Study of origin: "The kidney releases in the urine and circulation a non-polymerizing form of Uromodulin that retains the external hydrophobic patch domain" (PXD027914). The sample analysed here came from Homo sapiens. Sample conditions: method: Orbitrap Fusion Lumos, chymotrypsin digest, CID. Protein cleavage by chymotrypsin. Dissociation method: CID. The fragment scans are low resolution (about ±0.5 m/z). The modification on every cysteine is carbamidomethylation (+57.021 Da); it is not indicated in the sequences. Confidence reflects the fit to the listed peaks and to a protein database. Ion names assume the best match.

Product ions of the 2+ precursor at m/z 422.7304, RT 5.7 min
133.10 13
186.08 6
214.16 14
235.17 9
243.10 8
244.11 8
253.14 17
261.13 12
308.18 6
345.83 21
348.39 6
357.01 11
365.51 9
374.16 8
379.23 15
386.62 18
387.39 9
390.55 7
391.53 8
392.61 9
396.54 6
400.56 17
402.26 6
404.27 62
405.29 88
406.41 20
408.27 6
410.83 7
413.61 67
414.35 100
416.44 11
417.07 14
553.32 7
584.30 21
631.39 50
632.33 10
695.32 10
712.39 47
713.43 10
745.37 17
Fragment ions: 133.10 -> y1 +N; 261.13 -> y2 +Q; 374.16 -> y3 +I; 631.39 -> y5 +KE; 745.37 -> y6 +N; 214.16 -> b2 +VN; 584.30 -> b5 +KEI; 712.39 -> b6 +Q; 243.10 -> y2-H2O; 695.32 -> b6-NH3; 186.08 -> a2; 413.61 -> precursor-H2O 2+; 632.33 -> y5 iso1; 713.43 -> b6 iso1
Putative peptide: VNKEIQN, secure, 98%
Intensity explained: 37% | Bond coverage: 5 of 6 | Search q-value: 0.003 | Observed mass: 843.446 Da | Order not fixed by the main ion series: K3-E4